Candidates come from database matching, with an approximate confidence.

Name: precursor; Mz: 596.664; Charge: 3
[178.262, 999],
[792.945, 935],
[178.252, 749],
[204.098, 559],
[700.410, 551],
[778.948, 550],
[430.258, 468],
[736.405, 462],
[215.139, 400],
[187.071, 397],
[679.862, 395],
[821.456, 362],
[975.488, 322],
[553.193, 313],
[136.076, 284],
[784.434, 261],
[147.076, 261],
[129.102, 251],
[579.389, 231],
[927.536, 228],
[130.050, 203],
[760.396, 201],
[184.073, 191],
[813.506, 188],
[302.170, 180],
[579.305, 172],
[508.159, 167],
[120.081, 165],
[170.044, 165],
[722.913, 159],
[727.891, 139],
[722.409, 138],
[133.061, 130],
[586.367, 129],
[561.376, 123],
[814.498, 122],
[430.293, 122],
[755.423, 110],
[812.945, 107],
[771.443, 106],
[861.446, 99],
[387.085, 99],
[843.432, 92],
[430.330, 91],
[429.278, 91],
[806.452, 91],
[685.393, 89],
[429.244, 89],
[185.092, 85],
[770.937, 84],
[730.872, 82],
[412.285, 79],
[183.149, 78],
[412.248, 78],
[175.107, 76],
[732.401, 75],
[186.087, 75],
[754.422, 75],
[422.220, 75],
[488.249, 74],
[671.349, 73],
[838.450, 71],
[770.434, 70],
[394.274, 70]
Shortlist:
* IERPTYTNLNRLIGQ	0.99
Molecular formula: C78H130N24O24 | Theoretical neutral mass: 1786.9690 Da | Share of listed intensity explained: 48% | Backbone bonds with an ion: 9 of 14 | Order not shown by the fragments: I1-Y6
Matched peaks:
792.945	b13^2+
204.098	y2
700.410	y6
736.405	b12^2+
215.139	a2
187.071	y2-17
679.862	b11^2+
821.456	b14^2+
975.488	b8
136.076	immonium Y
784.434	b13-17^2+
147.076	y1
927.536	y8
130.050	y1-17
760.396	b6
727.891	b12-17^2+
586.367	y5
812.945	b14-17^2+
861.446	b7
843.432	b7-18
732.401	a6
186.087	y2-18
422.220	b7-18^2+
488.249	b8^2+
671.349	b11-17^2+

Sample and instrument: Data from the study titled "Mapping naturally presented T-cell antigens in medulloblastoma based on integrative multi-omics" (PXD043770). The sample was taken from Homo sapiens. Sample conditions: material: brain tumor tissue; clinical group: medulloblastoma; extract: HLA class II immunoprecipitation (Tü39 and L243). Note that the peptides were measured with no protease digestion. These are HCD spectra acquired on Orbitrap Fusion Lumos.